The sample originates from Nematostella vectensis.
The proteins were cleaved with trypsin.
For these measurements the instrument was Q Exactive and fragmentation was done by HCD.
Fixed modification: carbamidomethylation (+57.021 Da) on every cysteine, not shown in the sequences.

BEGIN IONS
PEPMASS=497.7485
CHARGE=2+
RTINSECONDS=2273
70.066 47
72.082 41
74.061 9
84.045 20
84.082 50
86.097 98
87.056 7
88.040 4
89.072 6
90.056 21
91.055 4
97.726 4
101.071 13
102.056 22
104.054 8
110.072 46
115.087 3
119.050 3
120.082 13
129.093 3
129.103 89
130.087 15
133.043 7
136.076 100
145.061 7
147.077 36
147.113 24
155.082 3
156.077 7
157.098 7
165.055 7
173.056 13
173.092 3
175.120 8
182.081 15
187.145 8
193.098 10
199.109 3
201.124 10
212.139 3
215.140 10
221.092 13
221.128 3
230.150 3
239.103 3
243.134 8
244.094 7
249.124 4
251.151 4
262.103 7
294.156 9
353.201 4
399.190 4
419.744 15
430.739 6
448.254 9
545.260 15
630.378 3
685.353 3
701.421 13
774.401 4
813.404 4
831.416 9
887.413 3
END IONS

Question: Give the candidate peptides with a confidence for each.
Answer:
- YGTKPSVDGA (prob. 0.99)

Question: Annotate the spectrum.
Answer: 90.056: y1, 147.077: y2, 262.103: y3, 545.260: y6, 774.401: y8, 831.416: y9, 221.092: b2, 244.094: y3-H2O, 813.404: y9-H2O, 887.413: b9-H2O, 193.098: a2, 399.190: int. PSVD, 70.066: immonium P, 72.082: immonium V, 74.061: immonium T, 84.082: immonium K-NH3, 88.040: immonium D, 136.076: immonium Y

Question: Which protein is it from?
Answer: Short-chain collagen C4-like (NEMVEDRAFT_v1g124848, A7SNH5), residues 74 to 83.

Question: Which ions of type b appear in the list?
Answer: b2.

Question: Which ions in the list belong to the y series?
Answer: y1, y2, y3, y6, y8 and y9.